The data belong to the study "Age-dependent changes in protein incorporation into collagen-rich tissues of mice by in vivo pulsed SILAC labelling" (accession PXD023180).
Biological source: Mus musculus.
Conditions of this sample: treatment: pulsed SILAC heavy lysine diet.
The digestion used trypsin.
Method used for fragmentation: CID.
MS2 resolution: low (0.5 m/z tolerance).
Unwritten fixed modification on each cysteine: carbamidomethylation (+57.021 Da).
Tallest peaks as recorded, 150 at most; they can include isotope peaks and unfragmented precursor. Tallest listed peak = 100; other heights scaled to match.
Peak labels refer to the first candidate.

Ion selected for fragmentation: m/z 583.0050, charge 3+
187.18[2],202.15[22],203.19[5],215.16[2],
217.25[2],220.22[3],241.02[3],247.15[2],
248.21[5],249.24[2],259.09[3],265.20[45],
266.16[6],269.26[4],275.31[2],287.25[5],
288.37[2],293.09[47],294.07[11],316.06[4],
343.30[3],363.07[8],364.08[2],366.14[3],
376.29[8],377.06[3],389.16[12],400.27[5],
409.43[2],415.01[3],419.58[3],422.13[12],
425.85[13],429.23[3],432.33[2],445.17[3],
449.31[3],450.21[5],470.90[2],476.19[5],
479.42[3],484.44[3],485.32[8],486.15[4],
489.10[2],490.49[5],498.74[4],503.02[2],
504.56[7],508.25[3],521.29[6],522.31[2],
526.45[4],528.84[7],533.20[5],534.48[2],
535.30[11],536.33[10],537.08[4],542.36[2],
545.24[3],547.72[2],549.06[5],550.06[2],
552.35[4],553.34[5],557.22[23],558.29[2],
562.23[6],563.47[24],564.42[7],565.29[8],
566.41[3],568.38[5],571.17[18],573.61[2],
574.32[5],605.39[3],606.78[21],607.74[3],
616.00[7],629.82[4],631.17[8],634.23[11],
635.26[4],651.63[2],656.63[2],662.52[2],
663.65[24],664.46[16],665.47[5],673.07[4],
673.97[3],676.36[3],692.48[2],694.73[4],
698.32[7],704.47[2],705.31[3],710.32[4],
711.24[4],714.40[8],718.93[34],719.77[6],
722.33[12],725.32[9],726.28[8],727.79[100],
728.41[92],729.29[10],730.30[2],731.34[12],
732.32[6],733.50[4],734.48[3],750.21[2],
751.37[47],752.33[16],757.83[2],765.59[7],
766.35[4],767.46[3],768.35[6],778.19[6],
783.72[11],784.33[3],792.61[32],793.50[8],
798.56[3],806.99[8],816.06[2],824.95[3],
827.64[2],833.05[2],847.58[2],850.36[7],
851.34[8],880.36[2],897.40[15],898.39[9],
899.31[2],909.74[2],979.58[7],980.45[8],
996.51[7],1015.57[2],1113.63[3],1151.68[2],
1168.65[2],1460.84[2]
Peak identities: y2 (287.25), y3 (400.27), y4 (563.47), y5 (664.46), y6 (751.37), y6(2+) (376.29), y7(2+) (425.85), y8 (979.58), y9 (1113.63), y9(2+) (557.22), y10(2+) (606.78), y11(2+) (663.65), y12(2+) (727.79), y13(2+) (792.61), b2 (293.09), b3 (422.13), b4 (535.30), b5 (634.23), b6 (768.35), b7 (897.40), b8 (996.51), b12 (1460.84), b12(2+) (731.34), y2-H2O (269.26), y12-H2O(2+) (718.93), a2 (265.20), b12-NH3(2+) or b12-H2O(2+) (722.33), y4 13C (564.42), b5 13C (635.26), y5 13C (665.47), y6 13C (752.33), b7 13C (898.39)
Leading candidate: YEEIVK(+6.02)EVSTYIK(+6.02)K(+6.02) (prob. 99%)
PTMs: a heavy SILAC label on K6, a heavy SILAC label on K13 and a heavy SILAC label on K14 | Elemental formula: C62[13C]18H129N17O25 | Monoisotopic mass: 1745.9949 Da | Precursor mass error: -1.0 ppm | Cleavages seen: 12 of 13 | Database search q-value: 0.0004 | Source protein: Elongation factor 1-alpha 1 (Eef1a1, P10126) | Location: 167-180 | Species: Mus musculus